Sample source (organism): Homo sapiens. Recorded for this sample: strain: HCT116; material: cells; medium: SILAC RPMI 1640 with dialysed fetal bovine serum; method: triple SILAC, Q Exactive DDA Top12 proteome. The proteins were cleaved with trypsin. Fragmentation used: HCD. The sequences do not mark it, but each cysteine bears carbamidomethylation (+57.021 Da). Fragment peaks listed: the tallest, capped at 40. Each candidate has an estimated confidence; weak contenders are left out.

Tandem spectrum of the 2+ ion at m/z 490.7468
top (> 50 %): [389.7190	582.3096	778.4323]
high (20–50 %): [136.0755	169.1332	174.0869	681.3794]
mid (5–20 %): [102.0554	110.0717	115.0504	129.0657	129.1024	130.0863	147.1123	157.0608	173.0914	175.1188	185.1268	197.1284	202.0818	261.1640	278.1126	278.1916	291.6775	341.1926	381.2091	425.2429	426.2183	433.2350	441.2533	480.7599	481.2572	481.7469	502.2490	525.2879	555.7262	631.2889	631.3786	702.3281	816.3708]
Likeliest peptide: N[Deamidated]SPVGVNHR
Confidence: 0.75
Not ruled out: NSPVGVNHR picked at isotope +1 (confidence 0.25)
Source protein: Mitochondrial import inner membrane translocase subunit Tim17-A (TIMM17A, Q99595) | Precursor neutral mass: 979.479 Da
Peak identities for the first candidate:
m/z 110.0717: imm H
m/z 169.1332: internal PV-CO
m/z 175.1188: y1
m/z 197.1284: internal PV
m/z 341.1926: y6++
m/z 381.2091: y7-NH3++
m/z 389.7190: y7++
m/z 426.2183: y3
m/z 433.2350: y8++
m/z 481.7469: precursor-H2O++
m/z 525.2879: y4
m/z 582.3096: y5
m/z 681.3794: y6
m/z 778.4323: y7